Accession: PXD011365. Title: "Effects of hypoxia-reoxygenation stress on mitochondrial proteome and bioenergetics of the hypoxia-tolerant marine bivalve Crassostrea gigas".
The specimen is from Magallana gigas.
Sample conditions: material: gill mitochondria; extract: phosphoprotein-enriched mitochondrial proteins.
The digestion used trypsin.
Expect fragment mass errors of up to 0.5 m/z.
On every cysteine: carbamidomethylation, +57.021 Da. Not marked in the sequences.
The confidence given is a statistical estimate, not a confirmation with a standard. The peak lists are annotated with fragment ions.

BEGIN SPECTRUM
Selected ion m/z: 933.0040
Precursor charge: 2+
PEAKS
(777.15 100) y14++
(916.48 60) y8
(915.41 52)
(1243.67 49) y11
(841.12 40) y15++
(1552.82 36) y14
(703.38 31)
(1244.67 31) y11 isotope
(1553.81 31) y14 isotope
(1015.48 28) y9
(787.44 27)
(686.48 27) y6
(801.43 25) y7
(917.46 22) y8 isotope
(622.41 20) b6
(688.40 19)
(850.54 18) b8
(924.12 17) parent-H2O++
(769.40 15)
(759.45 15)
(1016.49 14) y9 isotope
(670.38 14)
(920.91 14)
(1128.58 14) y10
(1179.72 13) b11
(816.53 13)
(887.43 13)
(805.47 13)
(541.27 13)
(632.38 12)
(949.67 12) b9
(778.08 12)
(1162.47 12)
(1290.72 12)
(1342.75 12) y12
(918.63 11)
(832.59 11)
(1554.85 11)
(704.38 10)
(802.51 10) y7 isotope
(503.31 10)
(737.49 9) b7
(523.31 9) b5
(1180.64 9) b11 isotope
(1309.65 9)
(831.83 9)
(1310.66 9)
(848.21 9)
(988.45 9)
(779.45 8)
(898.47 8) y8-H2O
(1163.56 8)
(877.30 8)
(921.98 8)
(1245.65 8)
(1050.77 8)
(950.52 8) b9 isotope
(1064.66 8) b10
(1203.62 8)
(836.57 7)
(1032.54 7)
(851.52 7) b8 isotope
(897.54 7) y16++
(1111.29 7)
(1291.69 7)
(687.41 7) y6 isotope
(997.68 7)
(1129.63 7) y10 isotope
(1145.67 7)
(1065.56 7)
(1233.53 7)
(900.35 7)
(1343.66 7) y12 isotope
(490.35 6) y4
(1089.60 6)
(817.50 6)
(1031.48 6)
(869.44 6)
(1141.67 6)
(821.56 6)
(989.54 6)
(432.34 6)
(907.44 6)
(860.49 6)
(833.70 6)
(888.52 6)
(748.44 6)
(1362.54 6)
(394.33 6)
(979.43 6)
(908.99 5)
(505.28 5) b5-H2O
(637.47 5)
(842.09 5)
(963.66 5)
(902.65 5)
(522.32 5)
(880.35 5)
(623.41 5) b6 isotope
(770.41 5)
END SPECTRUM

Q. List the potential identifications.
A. AIQPLVDLVDDPVSEVR 0.99

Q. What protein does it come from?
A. Rhabdoid tumor deletion region protein 1 (A0A8W8N4Z9), residues 272 to 288 (other genes whose proteins hold it: 1).

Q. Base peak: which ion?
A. The peak at m/z 777.15 belongs to y14++, i.e. the last 14 residues (PLVDLVDDPVSEVR), charge 2+.

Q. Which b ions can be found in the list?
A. b5, b6, b7, b8, b9, b10 and b11.

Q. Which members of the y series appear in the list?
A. y4, y6, y7, y8, y9, y10, y11, y12, y14, y15 and y16.